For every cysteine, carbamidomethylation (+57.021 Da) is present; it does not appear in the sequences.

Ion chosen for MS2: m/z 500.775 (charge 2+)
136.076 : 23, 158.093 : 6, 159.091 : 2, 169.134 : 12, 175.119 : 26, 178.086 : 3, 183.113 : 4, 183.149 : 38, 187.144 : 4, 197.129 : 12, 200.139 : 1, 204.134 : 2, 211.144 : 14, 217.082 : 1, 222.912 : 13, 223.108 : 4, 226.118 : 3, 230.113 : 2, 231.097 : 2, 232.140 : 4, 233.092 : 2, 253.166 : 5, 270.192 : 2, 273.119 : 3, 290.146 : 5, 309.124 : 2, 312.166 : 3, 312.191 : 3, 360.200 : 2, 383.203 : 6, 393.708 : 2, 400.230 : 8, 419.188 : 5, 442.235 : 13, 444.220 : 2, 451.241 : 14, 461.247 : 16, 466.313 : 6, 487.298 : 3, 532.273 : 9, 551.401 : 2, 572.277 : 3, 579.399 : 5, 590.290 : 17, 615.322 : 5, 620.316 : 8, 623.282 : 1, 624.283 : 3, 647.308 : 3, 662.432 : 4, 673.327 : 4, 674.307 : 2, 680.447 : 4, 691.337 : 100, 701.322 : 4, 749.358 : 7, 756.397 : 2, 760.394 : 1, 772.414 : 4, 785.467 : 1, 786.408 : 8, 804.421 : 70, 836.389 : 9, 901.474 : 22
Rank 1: VPLTETQGR (99%)
Modifications: none
Calculated monoisotopic mass: 999.5349 Da
Share of listed intensity explained: 69%
Bonds covered: 8 of 8
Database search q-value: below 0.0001
Protein: Peptide chain release factor 1 (KK1_010581, A0A151TWB3)
Residues: 252-260
Precursor neutral mass: 999.535 Da
Order not fixed by the main ion series: none
Annotation:
136.076 : 23 (?), 158.093 : 6 (y1-17), 159.091 : 2 (?), 169.134 : 12 (a2), 175.119 : 26 (y1), 178.086 : 3 (?), 183.113 : 4 (?), 183.149 : 38 (int PL-28), 187.144 : 4 (?), 197.129 : 12 (b2), 200.139 : 1 (?), 204.134 : 2 (?), 211.144 : 14 (int PL), 217.082 : 1 (?), 222.912 : 13 (?), 223.108 : 4 (?), 226.118 : 3 (?), 230.113 : 2 (int TQ), 231.097 : 2 (int TE), 232.140 : 4 (y2), 233.092 : 2 (?), 253.166 : 5 (?), 270.192 : 2 (?), 273.119 : 3 (?), 290.146 : 5 (?), 309.124 : 2 (?), 312.166 : 3 (?), 312.191 : 3 (int PLT), 360.200 : 2 (y3), 383.203 : 6 (?), 393.708 : 2 (y7-18^2+), 400.230 : 8 (?), 419.188 : 5 (?), 442.235 : 13 (y8-18^2+), 444.220 : 2 (y4-17), 451.241 : 14 (y8^2+), 461.247 : 16 (y4), 466.313 : 6 (?), 487.298 : 3 (?), 532.273 : 9 (?), 551.401 : 2 (?), 572.277 : 3 (y5-18), 579.399 : 5 (?), 590.290 : 17 (y5), 615.322 : 5 (?), 620.316 : 8 (?), 623.282 : 1 (?), 624.283 : 3 (?), 647.308 : 3 (?), 662.432 : 4 (?), 673.327 : 4 (y6-18), 674.307 : 2 (y6-17), 680.447 : 4 (?), 691.337 : 100 (y6), 701.322 : 4 (?), 749.358 : 7 (?), 756.397 : 2 (?), 760.394 : 1 (?), 772.414 : 4 (?), 785.467 : 1 (?), 786.408 : 8 (y7-18), 804.421 : 70 (y7), 836.389 : 9 (?), 901.474 : 22 (y8)

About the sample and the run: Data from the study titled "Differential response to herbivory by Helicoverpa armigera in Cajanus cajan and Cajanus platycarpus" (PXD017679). This sample is of Cajanus cajan origin. For digestion, trypsin was used. Data acquired on Q Exactive HF.